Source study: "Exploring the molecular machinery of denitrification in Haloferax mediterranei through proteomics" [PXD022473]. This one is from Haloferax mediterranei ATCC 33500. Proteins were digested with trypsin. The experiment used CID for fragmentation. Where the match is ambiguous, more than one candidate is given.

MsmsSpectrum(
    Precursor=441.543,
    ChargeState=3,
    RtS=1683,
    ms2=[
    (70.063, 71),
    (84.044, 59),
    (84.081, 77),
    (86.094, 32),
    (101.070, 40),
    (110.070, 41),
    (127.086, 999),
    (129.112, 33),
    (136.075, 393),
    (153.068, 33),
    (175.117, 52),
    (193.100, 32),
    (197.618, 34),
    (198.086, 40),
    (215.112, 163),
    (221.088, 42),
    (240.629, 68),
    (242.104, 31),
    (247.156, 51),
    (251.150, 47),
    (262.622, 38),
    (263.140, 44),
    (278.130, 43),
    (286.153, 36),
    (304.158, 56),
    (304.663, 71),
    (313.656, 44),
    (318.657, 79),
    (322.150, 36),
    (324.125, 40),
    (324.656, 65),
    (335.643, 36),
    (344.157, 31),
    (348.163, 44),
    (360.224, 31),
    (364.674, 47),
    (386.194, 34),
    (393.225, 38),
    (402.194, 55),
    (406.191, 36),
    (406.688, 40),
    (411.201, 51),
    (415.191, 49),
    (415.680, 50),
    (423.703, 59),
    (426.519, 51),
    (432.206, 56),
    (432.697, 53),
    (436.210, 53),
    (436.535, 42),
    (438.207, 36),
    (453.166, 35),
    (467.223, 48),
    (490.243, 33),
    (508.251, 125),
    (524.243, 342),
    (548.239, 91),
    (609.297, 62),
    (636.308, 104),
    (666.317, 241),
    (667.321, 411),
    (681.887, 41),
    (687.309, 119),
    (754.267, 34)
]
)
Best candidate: ADHLAQYGYER (99%)
Elemental formula: C58H83N17O19 | Intensity explained: 32% | Protein: Sulfatase (yidJ, I3R1T9) | Taxon: Haloferax mediterranei | Order not shown by the fragments: A1-H3, L4-A5
Peak assignments:
175.117: y1 +R
304.158: y2 +E
467.223: y3 +Y
524.243: y4 +G
262.622: y4²⁺
687.309: y5 +Y
344.157: y5²⁺
324.125: b3 +ADH
508.251: b5 +LA
636.308: b6 +Q
318.657: b6²⁺
286.153: y2-H2O
335.643: y5-NH3²⁺
490.243: b5-H2O
84.044: immonium E-H2O
86.094: immonium L/I
101.070: immonium Q
110.070: immonium H
129.112: immonium R
136.075: immonium Y